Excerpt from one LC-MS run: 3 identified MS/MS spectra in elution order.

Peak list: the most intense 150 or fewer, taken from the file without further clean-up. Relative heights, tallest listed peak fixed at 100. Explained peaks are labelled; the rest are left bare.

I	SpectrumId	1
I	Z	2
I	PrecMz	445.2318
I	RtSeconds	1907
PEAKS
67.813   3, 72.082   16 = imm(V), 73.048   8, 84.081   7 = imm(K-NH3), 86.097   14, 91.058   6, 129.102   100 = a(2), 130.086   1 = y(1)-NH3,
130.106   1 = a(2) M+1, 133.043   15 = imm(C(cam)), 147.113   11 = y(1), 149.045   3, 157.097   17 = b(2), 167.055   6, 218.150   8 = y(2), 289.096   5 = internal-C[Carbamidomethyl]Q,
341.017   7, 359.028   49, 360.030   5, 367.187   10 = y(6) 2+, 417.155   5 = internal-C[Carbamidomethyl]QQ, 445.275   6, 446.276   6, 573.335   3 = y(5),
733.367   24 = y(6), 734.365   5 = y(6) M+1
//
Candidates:
* GVC[Carbamidomethyl]QQVAK: 0.98
PTMs: carbamidomethylation on C3
Calculated monoisotopic mass: 888.4487 Da
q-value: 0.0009
Protein: Bifunctional protein PutA (putA, Q88D80)
Position in protein: 1264-1271
Taxon: Pseudomonas putida
Neutral mass: 888.449 Da

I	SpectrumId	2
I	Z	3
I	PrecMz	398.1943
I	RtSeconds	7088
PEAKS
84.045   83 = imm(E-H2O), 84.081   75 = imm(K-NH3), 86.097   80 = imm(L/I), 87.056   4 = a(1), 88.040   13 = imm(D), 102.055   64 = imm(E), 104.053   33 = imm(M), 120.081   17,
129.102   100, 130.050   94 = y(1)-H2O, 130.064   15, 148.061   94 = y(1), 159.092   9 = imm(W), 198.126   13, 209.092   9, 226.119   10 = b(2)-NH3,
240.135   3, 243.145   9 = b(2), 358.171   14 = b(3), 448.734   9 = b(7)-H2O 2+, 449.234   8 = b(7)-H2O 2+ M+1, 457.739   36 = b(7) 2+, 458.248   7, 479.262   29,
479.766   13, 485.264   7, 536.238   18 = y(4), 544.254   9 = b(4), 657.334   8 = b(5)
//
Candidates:
* NKDWLKEME: 0.99
PTMs: none
Calculated monoisotopic mass: 1191.5594 Da
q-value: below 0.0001
Protein: Amino acid ABC transporter, periplasmic amino acid-binding protein (PP_5024, Q88D05)
Position in protein: 258-266
Taxon: Pseudomonas putida
Neutral mass: 1191.561 Da

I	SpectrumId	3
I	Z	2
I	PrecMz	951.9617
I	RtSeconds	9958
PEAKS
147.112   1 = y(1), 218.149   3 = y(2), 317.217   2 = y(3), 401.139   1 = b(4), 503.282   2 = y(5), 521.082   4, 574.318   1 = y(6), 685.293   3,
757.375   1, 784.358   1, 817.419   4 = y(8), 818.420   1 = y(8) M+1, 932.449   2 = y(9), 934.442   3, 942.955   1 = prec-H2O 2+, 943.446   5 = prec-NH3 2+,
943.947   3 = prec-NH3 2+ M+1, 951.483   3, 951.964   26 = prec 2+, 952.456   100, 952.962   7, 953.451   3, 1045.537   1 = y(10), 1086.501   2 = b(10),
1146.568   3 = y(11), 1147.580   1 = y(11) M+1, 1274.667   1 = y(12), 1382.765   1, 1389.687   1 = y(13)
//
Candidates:
* NGNDLDKTIDGWAGEVAK: 0.99
PTMs: none
Calculated monoisotopic mass: 1901.9119 Da
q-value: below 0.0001
Neutral mass: 1901.909 Da

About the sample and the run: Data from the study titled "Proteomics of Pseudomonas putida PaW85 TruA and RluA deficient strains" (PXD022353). organism=Pseudomonas putida KT2440. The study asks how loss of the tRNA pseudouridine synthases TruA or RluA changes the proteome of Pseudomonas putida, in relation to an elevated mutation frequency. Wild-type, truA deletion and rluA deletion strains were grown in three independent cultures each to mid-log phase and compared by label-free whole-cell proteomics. Conditions of this sample: strain: PaW85 (KT2440 isogenic); material: whole cells; genotype: rluA deletion; medium: M9 glucose + casamino acids; time: mid-log phase. Cleaved with trypsin. The spectra were recorded on LTQ Orbitrap XL.